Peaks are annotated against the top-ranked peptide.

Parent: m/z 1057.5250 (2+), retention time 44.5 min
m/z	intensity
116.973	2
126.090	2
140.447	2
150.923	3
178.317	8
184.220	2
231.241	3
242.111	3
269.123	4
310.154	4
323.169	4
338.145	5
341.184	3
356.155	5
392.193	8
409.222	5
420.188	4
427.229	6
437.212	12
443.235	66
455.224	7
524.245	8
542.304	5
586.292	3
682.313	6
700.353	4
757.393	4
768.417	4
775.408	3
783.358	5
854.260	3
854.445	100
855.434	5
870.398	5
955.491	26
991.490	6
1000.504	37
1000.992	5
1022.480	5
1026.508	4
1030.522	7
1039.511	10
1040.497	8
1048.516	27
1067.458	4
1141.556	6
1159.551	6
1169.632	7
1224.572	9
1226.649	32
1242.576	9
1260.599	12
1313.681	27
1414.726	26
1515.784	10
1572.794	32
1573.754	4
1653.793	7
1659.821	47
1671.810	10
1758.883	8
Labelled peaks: 443.235 -> y4+; 542.304 -> y5+; 757.393 -> y8+; 854.445 -> y9+; 955.491 -> y10+; 1169.632 -> y12+; 1226.649 -> y13+; 1313.681 -> y14+; 1414.726 -> y15+; 1515.784 -> y16+; 1572.794 -> y17+; 1659.821 -> y18+; 1758.883 -> y19+; 1000.504 -> y22++; 269.123 -> b4+; 356.155 -> b5+; 455.224 -> b6+; 1159.551 -> b14+; 1260.599 -> b15+; 1671.810 -> b20+; 1039.511 -> y11-NH3+; 991.490 -> y22-H2O++; 338.145 -> b5-H2O+; 437.212 -> b6-H2O+; 524.245 -> b7-H2O+; 682.313 -> b9-H2O+; 783.358 -> b10-H2O+; 870.398 -> b11-H2O+; 1040.497 -> b13-H2O+; 1141.556 -> b14-H2O+; 1242.576 -> b15-H2O+; 1653.793 -> b20-H2O+; 427.229 -> a6+; 1048.516 -> precursor-H2O++; 242.111 -> int. PGS; 341.184 -> int. PGSV
Best match: GGPGSVSGTTSGLTTPGGTVPNGR
Match probability: 0.99
Modified residues: none
Error: -2.1 ppm
Explained intensity: 85%
Bond coverage: 15 of 23
Precursor neutral mass: 2113.035 Da
Residues whose order the peaks leave open: P3-G4, L13-T14, G17-T19, P21-R24

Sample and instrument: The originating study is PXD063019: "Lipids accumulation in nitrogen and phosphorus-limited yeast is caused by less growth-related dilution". Organisms in this study: Yarrowia lipolytica and Rhodotorula toruloides. Experimental condition: strain: IFO0880; material: cells; method: label-free data-dependent acquisition, Orbitrap Fusion Lumos. The digestion used trypsin. Fragmentation type: HCD.